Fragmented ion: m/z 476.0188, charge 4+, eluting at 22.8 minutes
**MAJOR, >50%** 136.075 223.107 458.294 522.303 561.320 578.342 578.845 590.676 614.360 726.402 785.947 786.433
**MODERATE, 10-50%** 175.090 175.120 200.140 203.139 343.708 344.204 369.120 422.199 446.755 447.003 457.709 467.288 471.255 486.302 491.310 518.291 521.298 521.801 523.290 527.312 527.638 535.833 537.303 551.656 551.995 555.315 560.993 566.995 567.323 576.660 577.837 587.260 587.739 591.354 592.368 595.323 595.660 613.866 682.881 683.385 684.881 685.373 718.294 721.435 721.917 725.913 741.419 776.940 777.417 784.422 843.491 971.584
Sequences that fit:
- MAKEEELVKVREKQLA	near certain
Chemical formula: C82H145N23O26S; Intensity explained: 25%; Backbone bonds with an ion: 9 of 15; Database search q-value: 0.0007; Organism: Homo sapiens; Neutral mass: 1900.046 Da; Order taken from the database: K3-E4, V10-K13, L15-A16
Peak annotations:
175.090  a2
203.139  y2
486.302  y8 2+
535.833  y9 2+
566.995  y14 3+
590.676  y15 3+
718.294  b6
721.435  y12 2+
776.940  b13-H2O 2+
777.417  b13-NH3 2+
785.947  b13 2+
843.491  y7
971.584  y8

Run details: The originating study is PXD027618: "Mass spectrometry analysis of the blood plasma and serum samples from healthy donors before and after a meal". Taxon: Homo sapiens. Sample conditions: material: blood serum; clinical group: healthy; extract: endogenous peptides (below 10 kDa ultrafiltrate, C18 desalted). Measurement was carried out with no protease digestion. The instrument was Q Exactive HF.